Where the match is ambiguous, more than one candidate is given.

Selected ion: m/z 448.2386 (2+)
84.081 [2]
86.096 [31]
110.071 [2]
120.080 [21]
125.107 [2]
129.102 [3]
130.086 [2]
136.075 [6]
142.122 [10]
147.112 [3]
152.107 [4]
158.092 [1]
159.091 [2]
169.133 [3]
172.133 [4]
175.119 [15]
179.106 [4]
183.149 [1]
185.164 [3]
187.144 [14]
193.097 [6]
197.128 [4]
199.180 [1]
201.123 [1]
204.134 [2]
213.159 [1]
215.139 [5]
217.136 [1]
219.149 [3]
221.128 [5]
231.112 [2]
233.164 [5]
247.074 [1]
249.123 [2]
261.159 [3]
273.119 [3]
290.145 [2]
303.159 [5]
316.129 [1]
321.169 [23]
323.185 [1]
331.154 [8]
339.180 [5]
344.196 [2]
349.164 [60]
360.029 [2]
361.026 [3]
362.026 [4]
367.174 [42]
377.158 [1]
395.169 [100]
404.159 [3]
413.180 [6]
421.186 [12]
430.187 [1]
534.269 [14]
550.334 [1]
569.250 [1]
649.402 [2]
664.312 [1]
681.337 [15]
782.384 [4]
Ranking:
1. LTFLMDR, 0.99
Modifications: none
Formula: C40H66N10O11S
Theoretical neutral mass: 894.4633 Da
Mass error: -0.8 ppm
Matched intensity: 30%
Bond coverage: 6 of 6
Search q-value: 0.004
Measured neutral mass: 894.463 Da
Order not shown by the fragments: none
Peak assignments:
imm(L/I): 86.096
imm(F): 120.080
y1+: 175.119
y5+: 681.337
a2+: 187.144
y4+: 534.269
y3+: 421.186
b2+: 215.139
b2-H2O+: 197.128
y6+: 782.384
y3-NH3+: 404.159
y2-NH3+: 273.119
y2+: 290.145
b3-H2O+: 344.196
y1-NH3+: 158.092
y5-NH3+: 664.312

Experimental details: Experimental condition: organism: Aurantiochytrium limacinum; strain: ATCC MYA-1381. Protein cleavage by trypsin. Mass spectrometer Orbitrap Fusion Lumos, fragmentation HCD.